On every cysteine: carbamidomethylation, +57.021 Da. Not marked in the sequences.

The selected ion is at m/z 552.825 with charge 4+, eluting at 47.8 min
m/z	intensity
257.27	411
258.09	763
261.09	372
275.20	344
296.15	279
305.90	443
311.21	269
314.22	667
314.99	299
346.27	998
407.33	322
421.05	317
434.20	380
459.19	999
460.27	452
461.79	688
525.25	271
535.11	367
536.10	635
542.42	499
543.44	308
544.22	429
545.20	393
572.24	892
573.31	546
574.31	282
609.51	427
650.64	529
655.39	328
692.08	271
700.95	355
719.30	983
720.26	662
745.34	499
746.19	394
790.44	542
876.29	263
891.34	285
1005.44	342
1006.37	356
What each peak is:
- y2, 275.20
- y3, 346.27
- y4, 459.19
- y5, 572.24
- y6, 719.30
- y7, 790.44
- y8, 891.34
- b5, 542.42
- b6, 655.39
- b16++, 745.34
- b5-NH3, 525.25
- b2 or y2-H2O, 257.27
Candidates, best first:
  KKVSVIGAGFTGATTAFLIAQK (confidence 99%)
Modified residues: none
Elemental formula: C102H170N26O28
Monoisotopic mass: 2207.2678 Da
Share of listed intensity explained: 37%
Protein match: Malate dehydrogenase (mdh, P49814)
Order taken from the database: K1-V5, G7-T14, Q21-K22

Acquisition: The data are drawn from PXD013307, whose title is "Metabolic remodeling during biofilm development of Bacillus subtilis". Sample species: Bacillus subtilis subsp. subtilis NCIB 3610 = ATCC 6051 = DSM 10. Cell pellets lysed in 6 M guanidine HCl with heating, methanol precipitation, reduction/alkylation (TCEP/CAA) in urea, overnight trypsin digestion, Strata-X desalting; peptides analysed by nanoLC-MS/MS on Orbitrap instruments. Sample details: strain: NCIB 3610; material: pellicle biofilm cells; time: 32 h. Enzyme used for proteolysis: trypsin. Fragmentation = HCD. Fragments were measured at unit resolution, so match them within 0.5 m/z.